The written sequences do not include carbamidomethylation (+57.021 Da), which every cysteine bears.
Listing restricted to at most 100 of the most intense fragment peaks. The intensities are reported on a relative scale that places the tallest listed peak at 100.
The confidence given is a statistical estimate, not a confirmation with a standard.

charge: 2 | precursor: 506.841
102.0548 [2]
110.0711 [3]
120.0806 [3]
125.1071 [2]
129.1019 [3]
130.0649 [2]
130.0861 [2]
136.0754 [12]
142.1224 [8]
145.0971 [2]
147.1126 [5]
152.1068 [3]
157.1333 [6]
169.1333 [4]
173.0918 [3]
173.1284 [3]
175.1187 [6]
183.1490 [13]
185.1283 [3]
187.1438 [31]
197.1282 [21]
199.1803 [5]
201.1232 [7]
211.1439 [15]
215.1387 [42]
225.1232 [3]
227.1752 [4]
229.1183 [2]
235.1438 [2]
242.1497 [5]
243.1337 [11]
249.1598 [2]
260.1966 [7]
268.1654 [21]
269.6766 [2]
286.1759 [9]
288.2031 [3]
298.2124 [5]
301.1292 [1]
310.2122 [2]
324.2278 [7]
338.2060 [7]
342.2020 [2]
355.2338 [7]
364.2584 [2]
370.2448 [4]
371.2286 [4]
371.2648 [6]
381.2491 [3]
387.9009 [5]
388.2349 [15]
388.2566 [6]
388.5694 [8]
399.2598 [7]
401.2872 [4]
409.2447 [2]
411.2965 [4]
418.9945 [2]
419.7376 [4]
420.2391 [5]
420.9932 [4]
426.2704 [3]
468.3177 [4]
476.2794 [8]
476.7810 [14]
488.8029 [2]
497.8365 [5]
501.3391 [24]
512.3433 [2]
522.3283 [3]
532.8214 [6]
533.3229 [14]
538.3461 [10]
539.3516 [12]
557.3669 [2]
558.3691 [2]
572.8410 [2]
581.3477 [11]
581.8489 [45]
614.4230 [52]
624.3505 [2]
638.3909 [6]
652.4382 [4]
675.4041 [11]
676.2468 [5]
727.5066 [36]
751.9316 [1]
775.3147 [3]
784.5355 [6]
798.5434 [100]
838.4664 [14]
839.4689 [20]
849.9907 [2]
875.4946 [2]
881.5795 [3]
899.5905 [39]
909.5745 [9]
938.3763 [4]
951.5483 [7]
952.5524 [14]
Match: LTAILLQIK
How sure: 99%
PTMs: none | Backbone bonds with an ion: 8 of 8 | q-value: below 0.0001 | From protein: Protein lin-9 homolog (LIN9, Q5TKA1) | Residues: 467-475 | Taxon: Homo sapiens | Order not shown by the fragments: none
Assigned peaks: y1-H2O 129.10; y1-NH3 130.09; int TA-CO 145.10; y1 147.11; int AI-CO 157.13; int TA 173.09; int AI 185.13; a2 187.14; b2-H2O 197.13; int IL-CO 199.18; b2 215.14; int IL 227.18; int LQ 242.15; y2 260.20; b3-H2O 268.17; b3 286.18; int AIL 298.21; int LLQ 355.23; y6^2 364.26; y3-H2O 370.24; y3-NH3 371.23; a4 371.26; b4-H2O 381.25; y3 388.26; b4 399.26; int AILL 411.30; int ILLQ 468.32; prec-H2O^2 497.84; y4 501.34; b5 512.34; y5 614.42; y6 727.51; y7 798.54; y8-H2O 881.58; y8 899.59
Apparently also in the isolation window: ELLPLIYHHLLR/3 at m/z 506.30, with y1 175.12; b2 243.13; y2 288.20; y3 401.29; y4 538.35; y5 675.40; y6 838.47; y7 951.55

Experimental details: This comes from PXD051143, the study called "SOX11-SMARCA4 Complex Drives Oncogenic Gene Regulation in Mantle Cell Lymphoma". Origin (species): Homo sapiens. Protein digestion was performed with trypsin. For these measurements the instrument was Orbitrap Fusion Lumos and fragmentation was done by HCD.